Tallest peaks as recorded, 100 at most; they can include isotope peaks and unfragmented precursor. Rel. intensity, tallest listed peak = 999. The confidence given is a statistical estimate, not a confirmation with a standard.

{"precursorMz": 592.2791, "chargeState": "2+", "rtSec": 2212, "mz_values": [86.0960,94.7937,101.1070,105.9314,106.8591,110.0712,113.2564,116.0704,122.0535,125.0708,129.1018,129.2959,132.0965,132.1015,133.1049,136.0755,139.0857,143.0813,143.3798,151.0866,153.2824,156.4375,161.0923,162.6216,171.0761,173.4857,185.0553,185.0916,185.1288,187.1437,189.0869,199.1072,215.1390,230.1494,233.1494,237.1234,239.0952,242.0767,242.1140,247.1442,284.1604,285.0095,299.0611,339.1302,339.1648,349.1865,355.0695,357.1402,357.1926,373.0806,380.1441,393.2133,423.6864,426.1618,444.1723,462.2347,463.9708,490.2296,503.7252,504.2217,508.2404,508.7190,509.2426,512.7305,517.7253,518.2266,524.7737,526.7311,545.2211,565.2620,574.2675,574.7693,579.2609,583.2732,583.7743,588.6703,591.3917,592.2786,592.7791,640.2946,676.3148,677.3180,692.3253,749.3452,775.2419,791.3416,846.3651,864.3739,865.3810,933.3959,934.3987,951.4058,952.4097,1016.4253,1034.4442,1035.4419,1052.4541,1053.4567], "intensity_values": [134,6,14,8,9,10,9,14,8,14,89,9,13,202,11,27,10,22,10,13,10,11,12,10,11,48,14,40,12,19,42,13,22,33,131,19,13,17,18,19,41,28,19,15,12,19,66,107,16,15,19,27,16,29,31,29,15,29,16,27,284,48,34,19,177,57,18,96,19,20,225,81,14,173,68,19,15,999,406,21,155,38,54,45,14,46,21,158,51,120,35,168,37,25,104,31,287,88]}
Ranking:
- KTYDPSGDSTL - almost certain
PTMs: none; Chemical formula: C50H78N12O21; Theoretical neutral mass: 1182.5404 Da; Precursor mass error: +2.7 ppm; Intensity explained: 78%; Bond coverage: 9 of 10; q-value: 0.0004; Protein: Nucleolar protein 58 (NOP58, Q9Y2X3); Location: 426-436; Neutral mass: 1182.544 Da; Order not shown by the fragments: K1-T2
Explained peaks:
* 86.0960 = imm. L/I
* 101.1070 = a(1)
* 132.1015 = y(1)
* 133.1049 = y(1) isotope
* 136.0755 = imm. Y
* 161.0923 = internal ST-CO
* 171.0761 = internal ST-H2O
* 185.0916 = internal PS
* 189.0869 = internal ST
* 215.1390 = y(2)-H2O
* 230.1494 = b(2)
* 233.1494 = y(2)
* 242.1140 = internal PSG
* 357.1402 = internal DPSG
* 380.1441 = internal TYD
* 393.2133 = b(3)
* 423.6864 = b(8)-H2O²⁺
* 444.1723 = internal PSGDS
* 490.2296 = b(4)-H2O
* 508.2404 = b(4)
* 509.2426 = b(4) isotope
* 517.7253 = b(10)-H2O²⁺
* 518.2266 = b(10)-H2O²⁺ isotope
* 526.7311 = b(10)²⁺
* 545.2211 = internal PSGDST
* 579.2609 = y(6)
* 583.2732 = precursor-H2O²⁺
* 583.7743 = precursor-H2O²⁺ isotope
* 592.2786 = precursor²⁺
* 592.7791 = precursor²⁺ isotope
* 676.3148 = y(7)
* 677.3180 = y(7) isotope
* 692.3253 = b(6)
* 749.3452 = b(7)
* 791.3416 = y(8)
* 846.3651 = b(8)-H2O
* 864.3739 = b(8)
* 865.3810 = b(8) isotope
* 933.3959 = b(9)-H2O
* 934.3987 = b(9)-H2O isotope
* 951.4058 = b(9)
* 952.4097 = b(9) isotope
* 1034.4442 = b(10)-H2O
* 1035.4419 = b(10)-H2O isotope
* 1052.4541 = b(10)
* 1053.4567 = b(10) isotope

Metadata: Sample origin: Homo sapiens. Digestion enzyme: none used. The instrument in this experiment was Orbitrap Fusion; ions were fragmented by HCD.